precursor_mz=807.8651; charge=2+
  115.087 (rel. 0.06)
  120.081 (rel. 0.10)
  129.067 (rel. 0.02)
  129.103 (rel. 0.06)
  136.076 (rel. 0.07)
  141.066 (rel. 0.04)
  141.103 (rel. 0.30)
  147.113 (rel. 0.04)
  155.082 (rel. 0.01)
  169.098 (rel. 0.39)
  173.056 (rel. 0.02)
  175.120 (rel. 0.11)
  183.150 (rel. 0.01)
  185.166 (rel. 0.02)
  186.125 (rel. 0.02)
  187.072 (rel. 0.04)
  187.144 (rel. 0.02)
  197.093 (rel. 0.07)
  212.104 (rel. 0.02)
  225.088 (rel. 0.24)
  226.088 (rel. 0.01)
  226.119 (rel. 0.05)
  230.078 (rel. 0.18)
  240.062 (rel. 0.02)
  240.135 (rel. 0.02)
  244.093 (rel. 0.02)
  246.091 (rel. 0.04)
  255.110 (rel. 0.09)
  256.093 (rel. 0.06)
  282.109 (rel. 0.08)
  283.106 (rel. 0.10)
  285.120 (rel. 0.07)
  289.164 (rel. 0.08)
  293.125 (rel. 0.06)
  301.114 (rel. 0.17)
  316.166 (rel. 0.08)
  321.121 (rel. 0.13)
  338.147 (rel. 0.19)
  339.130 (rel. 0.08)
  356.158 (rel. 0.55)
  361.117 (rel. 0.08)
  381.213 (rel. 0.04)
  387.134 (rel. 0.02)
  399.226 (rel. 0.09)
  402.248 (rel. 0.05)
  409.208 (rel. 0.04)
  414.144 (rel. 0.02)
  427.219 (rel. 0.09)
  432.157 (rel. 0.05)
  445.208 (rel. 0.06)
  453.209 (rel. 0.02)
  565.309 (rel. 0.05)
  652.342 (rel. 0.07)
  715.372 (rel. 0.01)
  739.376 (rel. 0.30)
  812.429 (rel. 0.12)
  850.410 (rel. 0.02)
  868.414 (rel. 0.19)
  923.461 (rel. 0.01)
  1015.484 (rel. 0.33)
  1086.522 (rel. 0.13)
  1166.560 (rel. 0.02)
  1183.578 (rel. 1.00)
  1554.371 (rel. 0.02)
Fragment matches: 175.120 = y1 +R; 289.164 = y2 +N; 402.248 = y3 +L; 565.309 = y4 +Y; 652.342 = y5 +S; 739.376 = y6 +S; 868.414 = y7 +E; 1015.484 = y8 +F; 1086.522 = y9 +A; 1183.578 = y10 +P; 187.072 = b2 +AD; 244.093 = b3 +G; 301.114 = b4 +G; 432.157 = b5 +M; 850.410 = y7-H2O; 1166.560 = y10-NH3; 283.106 = b4-H2O; 414.144 = b5-H2O; 141.103 = int. PA-CO; 169.098 = int. PA; 173.056 = int. DG; 230.078 = int. DGG; 246.091 = int. GGM; 316.166 = int. PAF; 361.117 = int. DGGM; 445.208 = int. PAFE; 120.081 = imm(F); 136.076 = imm(Y)
Possible peptides: {"ADGGMPAFESSYLNR": "99%"}
Monoisotopic mass: 1613.7144 Da | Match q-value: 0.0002 | Protein match: Bax Inhibitor family protein (SMACR_09083, A0A8S8ZDK4) | Protein positions: 119-133 | Residues the ladder does not order: A1-D2

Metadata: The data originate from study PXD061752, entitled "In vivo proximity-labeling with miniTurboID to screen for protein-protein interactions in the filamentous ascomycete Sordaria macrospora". The sample material stems from Sordaria macrospora. Sample conditions: material: mycelium, biotin affinity-enriched proteins; medium: Biomalt maize medium. Cleaved with trypsin. Data acquired on Q Exactive HF. Fragment m/z values are singly charged equivalents where a charge could be assigned, and as recorded otherwise.